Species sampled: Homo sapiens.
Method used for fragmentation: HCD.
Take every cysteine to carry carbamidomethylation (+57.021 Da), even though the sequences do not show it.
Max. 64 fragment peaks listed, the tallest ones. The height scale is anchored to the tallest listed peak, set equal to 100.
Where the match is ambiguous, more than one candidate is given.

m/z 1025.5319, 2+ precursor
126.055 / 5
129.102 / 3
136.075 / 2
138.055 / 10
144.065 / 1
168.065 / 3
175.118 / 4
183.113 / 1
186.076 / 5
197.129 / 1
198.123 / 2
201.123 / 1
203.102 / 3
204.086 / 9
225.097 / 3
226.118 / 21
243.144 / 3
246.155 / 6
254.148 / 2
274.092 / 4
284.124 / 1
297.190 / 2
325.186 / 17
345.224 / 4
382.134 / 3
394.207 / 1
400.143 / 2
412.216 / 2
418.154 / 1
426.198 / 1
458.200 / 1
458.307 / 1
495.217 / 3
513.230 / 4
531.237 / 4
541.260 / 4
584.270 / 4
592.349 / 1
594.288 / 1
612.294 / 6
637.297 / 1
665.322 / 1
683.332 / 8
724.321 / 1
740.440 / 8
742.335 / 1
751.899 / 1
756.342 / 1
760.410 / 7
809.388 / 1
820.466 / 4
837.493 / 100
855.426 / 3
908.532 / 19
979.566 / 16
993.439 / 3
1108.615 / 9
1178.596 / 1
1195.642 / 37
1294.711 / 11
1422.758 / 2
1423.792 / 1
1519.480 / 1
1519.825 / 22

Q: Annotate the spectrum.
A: 175.118 y1+, 183.113 b2-H2O+, 198.123 int. PQ-CO, 201.123 b2+, 226.118 int. PQ, 246.155 y2+, 254.148 b3-H2O+, 325.186 int. PQV, 345.224 y3+, 412.216 int. SPQV, 426.198 b5-H2O+, 458.307 y4+, 513.230 b6-H2O+, 531.237 b6+, 541.260 int. PQVSE, 612.294 int. PQVSEA, 740.440 y7+, 751.899 y15-NH3++, 756.342 b8+, 760.410 y15++, 820.466 y8-NH3+, 837.493 y8+, 855.426 b9+, 908.532 y9+, 979.566 y10+, 1108.615 y11+, 1178.596 y12-NH3+, 1195.642 y12+, 1294.711 y13+, 1422.758 y14+, 1519.825 y15+

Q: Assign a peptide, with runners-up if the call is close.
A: LSADGSPQVSEAAPPGQLVAR
How sure: very high, 99%

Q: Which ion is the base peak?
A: The ion y8+ gives the peak at m/z 837.493; it corresponds to the last 8 residues (PPGQLVAR), charge 1+.